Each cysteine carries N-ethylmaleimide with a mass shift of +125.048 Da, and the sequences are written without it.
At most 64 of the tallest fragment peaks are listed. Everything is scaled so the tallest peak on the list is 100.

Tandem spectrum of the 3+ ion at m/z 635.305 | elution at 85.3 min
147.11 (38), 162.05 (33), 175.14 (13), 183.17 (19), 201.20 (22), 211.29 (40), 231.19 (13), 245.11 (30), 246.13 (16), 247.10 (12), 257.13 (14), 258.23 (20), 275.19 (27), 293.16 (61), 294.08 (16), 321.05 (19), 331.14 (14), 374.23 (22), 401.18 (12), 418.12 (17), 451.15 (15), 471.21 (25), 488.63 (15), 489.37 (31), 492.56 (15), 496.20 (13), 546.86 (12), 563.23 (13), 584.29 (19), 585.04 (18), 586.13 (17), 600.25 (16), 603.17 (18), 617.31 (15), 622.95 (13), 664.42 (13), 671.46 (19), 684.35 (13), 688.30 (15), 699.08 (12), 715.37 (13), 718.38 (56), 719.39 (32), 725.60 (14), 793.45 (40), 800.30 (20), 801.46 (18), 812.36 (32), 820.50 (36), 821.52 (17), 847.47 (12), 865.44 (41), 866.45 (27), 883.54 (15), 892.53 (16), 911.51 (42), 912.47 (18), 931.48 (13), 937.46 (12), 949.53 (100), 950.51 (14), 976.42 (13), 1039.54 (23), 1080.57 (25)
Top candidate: LPLMECVQM(+15.99)TQDVQK [firm, 99%]
PTMs: oxidation on M9
Formula: C80H134N20O27S3
Theoretical neutral mass: 1902.8889 Da
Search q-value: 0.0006
Order taken from the database: L1-P2, L3-M4
Fragment ions:
147.11	y1
183.17	a2
211.29	b2
257.13	y2-H2O
275.19	y2
374.23	y3
489.37	y4
546.86	y9 2+
584.29	b5
617.31	y5
718.38	y6
719.39	y6 M+1
725.60	y11 2+
812.36	b6
847.47	y13 2+ or y7-H2O
865.44	y7
866.45	y7 M+1
911.51	b7
912.47	b7 M+1
976.42	y8-NH3
1039.54	b8

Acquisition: Organisms in this study: Homo sapiens and Mus musculus. Experimental condition: extract: in-gel tryptic digest. enzyme=trypsin. These are HCD spectra acquired on Orbitrap Fusion Lumos. Fragment masses are of low resolution, good to about 0.5 m/z.